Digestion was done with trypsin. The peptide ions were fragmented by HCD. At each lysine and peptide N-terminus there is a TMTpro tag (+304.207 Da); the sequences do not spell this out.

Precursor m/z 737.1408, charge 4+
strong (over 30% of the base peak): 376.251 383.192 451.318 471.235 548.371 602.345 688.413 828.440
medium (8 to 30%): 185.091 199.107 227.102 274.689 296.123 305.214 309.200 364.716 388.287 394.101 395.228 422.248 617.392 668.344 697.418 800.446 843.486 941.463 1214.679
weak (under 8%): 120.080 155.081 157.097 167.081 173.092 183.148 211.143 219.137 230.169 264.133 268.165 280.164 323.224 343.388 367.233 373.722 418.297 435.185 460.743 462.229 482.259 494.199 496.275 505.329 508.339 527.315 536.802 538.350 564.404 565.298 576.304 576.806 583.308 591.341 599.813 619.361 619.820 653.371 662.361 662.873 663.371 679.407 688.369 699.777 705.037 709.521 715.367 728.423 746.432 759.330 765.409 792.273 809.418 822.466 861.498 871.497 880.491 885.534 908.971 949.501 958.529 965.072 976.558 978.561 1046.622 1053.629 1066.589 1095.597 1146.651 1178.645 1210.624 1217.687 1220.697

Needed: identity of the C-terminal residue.
Lysine [K].

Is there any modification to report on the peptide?
Yes, it bears phosphorylation on S20.

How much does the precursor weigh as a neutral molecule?
Subtract 1.00728 from the m/z and multiply the result by 4: 2944.534 Da.

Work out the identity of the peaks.
451.318 y1; 548.371 y2; 274.689 y2(2+); 715.367 y3; 941.463 y5; 471.235 y5(2+); 576.304 y7(2+); 619.820 y8(2+); 668.344 y9(2+); 376.251 b1; 602.345 b3; 828.440 b5; 1095.597 b8; 1210.624 b9; 617.392 y3-H3PO4; 309.200 y3-H3PO4(2+); 746.432 y4-H3PO4; 373.722 y4-H3PO4(2+); 843.486 y5-H3PO4; 422.248 y5-H3PO4(2+); 462.229 y5-H2O(2+); 1053.629 y7-H3PO4; 527.315 y7-H3PO4(2+); 619.361 y9-H3PO4(2+); 662.873 y10-H3PO4(2+); 800.446 a5; 155.081 PG internal; 157.097 SP-CO internal; 167.081 SP-H2O internal; 183.148 PL-CO internal; 185.091 SP internal; 199.107 PE-CO internal; 211.143 PL internal; 227.102 PE internal; 268.165 PGL internal; 383.192 PGLD internal; 394.101 PES[+79.9663] internal; 395.228 PSPL internal; 496.275 PGLDL internal; 583.308 PGLDLS internal; 305.214 whole tag; 576.806 y7(2+) M+1; 663.371 y10-H3PO4(2+) M+1

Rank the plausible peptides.
APEPEPGLDLSLSPSPLPES[+79.9663]PK
P(correct): 0.99

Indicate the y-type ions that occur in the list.
y1, y2, y3, y5, y7, y8 and y9.